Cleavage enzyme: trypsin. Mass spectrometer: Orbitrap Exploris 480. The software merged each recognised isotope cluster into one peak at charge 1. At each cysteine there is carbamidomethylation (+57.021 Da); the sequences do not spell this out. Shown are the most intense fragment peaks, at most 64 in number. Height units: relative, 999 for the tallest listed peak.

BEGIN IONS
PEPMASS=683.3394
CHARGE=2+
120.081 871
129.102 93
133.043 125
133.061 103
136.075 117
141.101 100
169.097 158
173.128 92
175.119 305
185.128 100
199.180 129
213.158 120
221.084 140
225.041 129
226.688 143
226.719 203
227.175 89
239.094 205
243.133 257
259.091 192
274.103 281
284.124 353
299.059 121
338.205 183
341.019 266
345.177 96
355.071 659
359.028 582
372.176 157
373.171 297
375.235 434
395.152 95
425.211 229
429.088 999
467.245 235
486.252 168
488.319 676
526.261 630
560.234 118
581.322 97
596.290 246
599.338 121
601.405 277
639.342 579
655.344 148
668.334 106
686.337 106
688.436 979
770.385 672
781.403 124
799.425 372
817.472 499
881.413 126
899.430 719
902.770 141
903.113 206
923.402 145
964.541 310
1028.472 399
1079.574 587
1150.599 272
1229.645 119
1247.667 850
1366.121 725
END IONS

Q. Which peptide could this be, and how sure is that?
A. (-17.03)-QLLEEMLTSYR - confident, 99%

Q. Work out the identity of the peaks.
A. 899.43 = y7, 770.39 = y6, 526.26 = y4, 639.34 = y5, 1028.47 = y8, 175.12 = y1, 596.29 = b5, 467.25 = b4, 425.21 = y3, 338.21 = b3, 372.18 = internal-LEE, 881.41 = y7-H2O, 136.08 = Y immonium